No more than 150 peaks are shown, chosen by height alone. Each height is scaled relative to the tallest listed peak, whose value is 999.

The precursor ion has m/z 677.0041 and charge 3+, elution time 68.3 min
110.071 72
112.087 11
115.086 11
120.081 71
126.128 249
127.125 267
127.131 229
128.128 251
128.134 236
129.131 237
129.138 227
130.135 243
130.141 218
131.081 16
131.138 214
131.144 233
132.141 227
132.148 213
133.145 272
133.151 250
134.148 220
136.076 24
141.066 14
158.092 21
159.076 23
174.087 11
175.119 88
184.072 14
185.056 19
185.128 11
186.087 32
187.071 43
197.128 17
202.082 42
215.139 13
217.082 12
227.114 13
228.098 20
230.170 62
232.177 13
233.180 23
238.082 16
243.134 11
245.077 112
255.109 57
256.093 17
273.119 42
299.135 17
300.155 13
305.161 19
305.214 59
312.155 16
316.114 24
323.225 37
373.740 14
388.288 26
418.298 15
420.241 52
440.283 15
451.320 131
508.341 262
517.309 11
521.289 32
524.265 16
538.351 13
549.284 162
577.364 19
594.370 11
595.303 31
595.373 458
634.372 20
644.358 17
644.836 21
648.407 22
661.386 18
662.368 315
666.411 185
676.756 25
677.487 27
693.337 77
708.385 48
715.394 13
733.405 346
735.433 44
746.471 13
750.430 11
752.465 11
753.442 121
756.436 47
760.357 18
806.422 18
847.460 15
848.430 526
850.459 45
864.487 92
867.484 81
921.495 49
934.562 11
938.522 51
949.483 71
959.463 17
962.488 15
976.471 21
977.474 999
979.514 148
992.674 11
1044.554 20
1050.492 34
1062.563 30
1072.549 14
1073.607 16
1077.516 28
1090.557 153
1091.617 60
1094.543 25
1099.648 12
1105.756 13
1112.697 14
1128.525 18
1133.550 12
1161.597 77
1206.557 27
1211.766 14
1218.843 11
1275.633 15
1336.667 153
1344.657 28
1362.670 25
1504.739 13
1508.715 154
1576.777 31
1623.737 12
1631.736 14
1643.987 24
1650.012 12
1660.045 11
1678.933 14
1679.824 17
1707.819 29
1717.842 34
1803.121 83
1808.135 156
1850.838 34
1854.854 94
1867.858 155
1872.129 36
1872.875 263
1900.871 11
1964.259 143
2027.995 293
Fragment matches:
175.119,y1
524.265,y4
595.303,y5
708.385,y6
864.487,y7
979.514,y8
1094.543,y9
1336.667,y11
1508.715,y13
1623.737,y14
521.289,b2
693.337,b4
806.422,b5
1050.492,b7
1576.777,b12
1707.819,b13
158.092,y1-NH3
305.161,y2-NH3
847.460,y7-NH3
962.488,y8-NH3
1077.516,y9-NH3
1206.557,y10-NH3
1679.824,a13
112.087,imm R-NH3
120.081,imm F
305.214,tag ion
126.128,reporter ion
127.125,reporter ion
127.131,reporter ion
128.128,reporter ion
128.134,reporter ion
129.131,reporter ion
129.138,reporter ion
130.135,reporter ion
130.141,reporter ion
131.138,reporter ion
131.144,reporter ion
132.141,reporter ion
132.148,reporter ion
133.145,reporter ion
133.151,reporter ion
134.148,reporter ion
First choice: [TMTpro]-TDGDIEDDRLAAMFR - confident
Modified residues: a TMTpro tag on the N-terminus; Formula: C79[13C]7H138N22[15N]2O30S; Matched intensity: 41%; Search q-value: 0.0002; Source protein: Acetyl-CoA carboxylase 1 (Acaca, P11497); Species: Rattus norvegicus; Order not shown by the fragments: G3-D4
Apparently also in the isolation window: [TMTpro]-DELADEIANSASGK[TMTpro] (3+, m/z 676.70): y1 451.320, y2 508.341, b2 549.284, y3 595.373, b3 662.368, y4 666.411, b4 733.405, y5 753.442, b5 848.430, y6 867.484, y7 938.522, b6 977.474, b7 1090.557, b8 1161.597, b9 1275.633, b10 1362.670

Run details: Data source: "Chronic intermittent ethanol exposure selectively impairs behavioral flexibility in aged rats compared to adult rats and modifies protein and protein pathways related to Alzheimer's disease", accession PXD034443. Species: Rattus norvegicus. Sample details: material: hippocampus; time: young adult (8 weeks old at start); tmt mix: ethanol gavage and water gavage rats; fraction: 14. Proteolytic enzyme: trypsin. Analysis was carried out on Q Exactive HF.